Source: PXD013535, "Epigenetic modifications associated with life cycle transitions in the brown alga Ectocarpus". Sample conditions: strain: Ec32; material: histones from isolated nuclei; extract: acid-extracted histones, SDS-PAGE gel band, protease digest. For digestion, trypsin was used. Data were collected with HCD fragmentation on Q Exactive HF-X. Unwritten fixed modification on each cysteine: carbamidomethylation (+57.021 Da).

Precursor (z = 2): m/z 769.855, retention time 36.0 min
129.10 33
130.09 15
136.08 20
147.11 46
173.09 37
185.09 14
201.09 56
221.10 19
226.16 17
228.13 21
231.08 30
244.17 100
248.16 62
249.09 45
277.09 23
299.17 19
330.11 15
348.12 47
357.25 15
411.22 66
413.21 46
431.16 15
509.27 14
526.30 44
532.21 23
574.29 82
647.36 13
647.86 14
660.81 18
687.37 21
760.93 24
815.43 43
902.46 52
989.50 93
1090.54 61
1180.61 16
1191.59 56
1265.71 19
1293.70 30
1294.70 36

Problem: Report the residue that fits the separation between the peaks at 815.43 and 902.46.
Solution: A difference of 87.03 is observed; it matches serine (S), residue mass 87.03.

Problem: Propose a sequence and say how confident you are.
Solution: {"AEM(+15.99)TTSSGAIYYTK": "99%"}

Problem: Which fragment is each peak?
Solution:
147.11 y1
248.16 y2
411.22 y3
574.29 y4
687.37 y5
815.43 y7
902.46 y8
989.50 y9
1090.54 y10
1191.59 y11
201.09 b2
348.12 b3
129.10 y1-H2O
130.09 y1-NH3
660.81 y12-H2O^2
330.11 b3-H2O
431.16 b4-H2O
532.21 b5-H2O
173.09 a2
221.10 int M(+15.99)T-CO
231.08 int M(+15.99)T-H2O
249.09 int M(+15.99)T
277.09 int EM(+15.99)
136.08 immonium Y

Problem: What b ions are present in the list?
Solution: b2 and b3.

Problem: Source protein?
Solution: Photosystem II stability/assembly factor HCF136 (HCF, D7FML1), residues 212 to 225.

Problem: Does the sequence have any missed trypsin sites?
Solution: Zero missed sites.